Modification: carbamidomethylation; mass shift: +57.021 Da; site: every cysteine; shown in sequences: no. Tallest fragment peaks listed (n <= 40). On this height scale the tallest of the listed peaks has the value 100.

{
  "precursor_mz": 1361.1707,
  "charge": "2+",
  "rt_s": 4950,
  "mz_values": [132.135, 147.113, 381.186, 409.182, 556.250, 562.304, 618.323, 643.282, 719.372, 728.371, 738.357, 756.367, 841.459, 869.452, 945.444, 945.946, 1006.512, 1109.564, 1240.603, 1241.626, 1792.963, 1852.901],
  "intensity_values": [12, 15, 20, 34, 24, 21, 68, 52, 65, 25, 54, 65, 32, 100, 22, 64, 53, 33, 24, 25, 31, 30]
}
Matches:
- AEAHFSLIHYAGTVDYNITGWLDK, 99%
Modifications: none | Molecular formula: C126H181N31O37 | Share of listed intensity explained: 82% | Bond coverage: 12 of 23 | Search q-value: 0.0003 | Protein: Myosin-2 (Myh2, G3UW82) | Location: 576-599 | Species: Mus musculus | Order not shown by the fragments: A1-H4, Y10-A11, G12-D15, Y16-N17, G20-D23
What each peak is:
869.45  b(8)
618.32  y(5)
756.37  b(7)
719.37  y(6)
738.36  b(7)-H2O
1006.51  b(9)
643.28  b(6)
409.18  b(4)
1109.56  y(9)
841.46  a(8)
1852.90  y(16)
728.37  a(7)
1240.60  b(11)
556.25  b(5)
945.44  b(17)++
381.19  a(4)
147.11  y(1)

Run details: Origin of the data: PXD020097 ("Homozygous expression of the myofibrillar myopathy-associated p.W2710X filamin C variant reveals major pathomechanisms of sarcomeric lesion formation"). The specimen is from Mus musculus. The study examines homozygous knock-in mice carrying the myofibrillar myopathy-associated filamin C p.W2711X truncation to uncover mechanisms of sarcomeric lesion formation. Type I and type II fibers were laser-microdissected from soleus muscle of homozygous and wild-type mice and compared by label-free spectral-counting proteomics. Sample conditions: material: soleus muscle fiber sarcoplasm, laser-microdissected; extract: tryptic digest. enzyme=trypsin. Instrument = Q Exactive.